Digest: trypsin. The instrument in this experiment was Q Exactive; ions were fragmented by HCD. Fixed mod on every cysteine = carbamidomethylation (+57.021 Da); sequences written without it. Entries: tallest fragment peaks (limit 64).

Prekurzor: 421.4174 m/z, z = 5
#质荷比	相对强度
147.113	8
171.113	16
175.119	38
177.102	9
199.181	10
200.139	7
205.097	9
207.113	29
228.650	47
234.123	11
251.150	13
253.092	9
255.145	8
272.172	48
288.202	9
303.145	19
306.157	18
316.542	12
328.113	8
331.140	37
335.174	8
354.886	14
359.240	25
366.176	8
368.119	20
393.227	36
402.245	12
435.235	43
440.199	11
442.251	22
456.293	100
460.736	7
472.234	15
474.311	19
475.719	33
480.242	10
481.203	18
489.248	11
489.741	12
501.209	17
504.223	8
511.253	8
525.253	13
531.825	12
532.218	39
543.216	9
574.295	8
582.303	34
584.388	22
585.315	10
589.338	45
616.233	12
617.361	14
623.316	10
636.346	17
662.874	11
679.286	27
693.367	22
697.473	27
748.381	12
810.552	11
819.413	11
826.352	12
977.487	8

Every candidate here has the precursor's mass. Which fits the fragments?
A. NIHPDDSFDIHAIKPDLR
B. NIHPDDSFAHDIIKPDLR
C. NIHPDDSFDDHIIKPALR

NIHPDDSFDDHIIKPALR (C). How many b and y ions does each candidate match? 8 for A, 6 for B and 16 for C.

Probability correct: 0.99
Ions assigned: y(4) at 456.293 | y(4)++ at 228.650 | y(10)++ at 589.338 | y(1) at 175.119 | y(10)+++ at 393.227 | y(6) at 697.473 | y(3) at 359.240 | y(11)+++ at 442.251 | y(5) at 584.388 | int. DDH at 368.119 | y(8)++ at 474.311 | int. DDHI at 481.203 | y(9)+++ at 354.886 | y(9)++ at 531.825 | y(8)+++ at 316.542 | y(11)++ at 662.874 | y(7) at 810.552 | y(2) at 288.202 | int. PDD at 328.113 | int. DHI at 366.176 | a(2) at 200.139